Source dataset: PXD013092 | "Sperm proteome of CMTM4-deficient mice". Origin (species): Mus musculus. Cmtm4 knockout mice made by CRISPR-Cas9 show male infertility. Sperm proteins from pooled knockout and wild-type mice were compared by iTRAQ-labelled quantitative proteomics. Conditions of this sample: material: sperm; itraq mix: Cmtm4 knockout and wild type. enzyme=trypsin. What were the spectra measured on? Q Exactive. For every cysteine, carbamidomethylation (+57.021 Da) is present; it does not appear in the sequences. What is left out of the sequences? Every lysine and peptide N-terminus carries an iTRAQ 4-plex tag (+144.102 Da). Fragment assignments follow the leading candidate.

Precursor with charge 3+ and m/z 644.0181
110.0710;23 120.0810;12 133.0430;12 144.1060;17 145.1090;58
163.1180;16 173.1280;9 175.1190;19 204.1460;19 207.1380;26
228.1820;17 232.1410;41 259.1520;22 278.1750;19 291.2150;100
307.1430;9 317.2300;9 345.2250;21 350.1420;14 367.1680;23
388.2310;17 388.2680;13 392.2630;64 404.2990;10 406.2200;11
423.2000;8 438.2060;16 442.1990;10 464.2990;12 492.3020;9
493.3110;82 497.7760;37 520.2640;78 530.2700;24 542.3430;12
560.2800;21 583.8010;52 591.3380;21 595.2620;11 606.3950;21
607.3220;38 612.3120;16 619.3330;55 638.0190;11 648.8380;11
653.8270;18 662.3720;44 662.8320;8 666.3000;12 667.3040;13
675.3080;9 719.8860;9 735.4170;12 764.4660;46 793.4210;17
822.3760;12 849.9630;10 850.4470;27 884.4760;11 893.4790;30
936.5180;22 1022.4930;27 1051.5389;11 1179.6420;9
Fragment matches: y1 = 291.2150; y3 = 493.3110; y2 = 392.2630; whole tag = 145.1090; b8^2 = 583.8010; y6 = 764.4660; y10^2 = 662.3720; b1 = 232.1410; b4 = 607.3220; b6^2 = 497.7760; y8 = 936.5180; b2 = 345.2250; int(DKDG) = 560.2800; y4 = 606.3950; a1 = 204.1460; b10-H2O^2 = 653.8270; int(DK) = 388.2310; y12^2 = 793.4210; b9^2 = 612.3120; a3 = 464.2990; imm(F) = 120.0810; y9 = 1051.5389; p-H2O^3 = 638.0190; y13^2 = 849.9630; y11^2 = 719.8860; a2 = 317.2300; b10^2 = 662.8320
Candidate peptides:
#1 SLFDKDGDGTITTK (99%)
Formula: C76[13C]9H140N19[15N]3O28
Mass error: -5.0 ppm
Explained intensity: 55%
Bond coverage: 12 of 13
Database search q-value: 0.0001
Peptide ends: one end was not made by the enzyme
Residues whose order the peaks leave open: G7-D8